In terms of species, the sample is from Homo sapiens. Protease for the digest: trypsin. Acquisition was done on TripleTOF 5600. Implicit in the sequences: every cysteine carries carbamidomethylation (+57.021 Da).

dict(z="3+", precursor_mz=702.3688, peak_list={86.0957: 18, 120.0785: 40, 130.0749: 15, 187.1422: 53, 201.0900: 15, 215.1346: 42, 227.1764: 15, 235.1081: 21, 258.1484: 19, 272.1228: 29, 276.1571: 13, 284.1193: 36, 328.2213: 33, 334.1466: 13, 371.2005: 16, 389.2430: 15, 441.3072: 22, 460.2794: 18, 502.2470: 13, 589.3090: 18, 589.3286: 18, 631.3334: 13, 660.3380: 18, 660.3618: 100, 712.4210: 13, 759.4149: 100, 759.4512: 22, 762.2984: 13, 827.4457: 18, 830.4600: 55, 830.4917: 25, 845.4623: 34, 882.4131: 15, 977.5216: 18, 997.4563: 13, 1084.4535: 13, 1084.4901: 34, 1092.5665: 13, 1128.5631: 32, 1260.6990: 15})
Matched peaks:
y2 +EK	276.1571
y3 +L	389.2430
y4 +A	460.2794
y5 +E	589.3286
y6 +A	660.3618
y7 +V	759.4149
y8 +A	830.4600
y9 +F	977.5216
y10 +D	1092.5665
b3 +TIL	328.2213
b4 +L	441.3072
b8	845.4623
b11 +PAD	1128.5631
y2-H2O	258.1484
b7-H2O	712.4210
b8-H2O	827.4457
a2	187.1422
internal IL	227.1764
internal AEA	272.1228
Imm-L/I	86.0957
Imm-F	120.0785
Candidate peptides:
  TILLSTTDPADFAVAEALEK, 99%
PTMs: none
Calculated monoisotopic mass: 2104.0940 Da
Error: -4.5 ppm
Explained intensity: 65%
Backbone bonds with an ion: 12 of 19
Protein match: Afadin (AFDN, P55196)
Location: 265-284
Protein's organism: Homo sapiens
Measured neutral mass: 2104.085 Da
Residues whose order the peaks leave open: T1-L3, S5-D8, P9-A10, E19-K20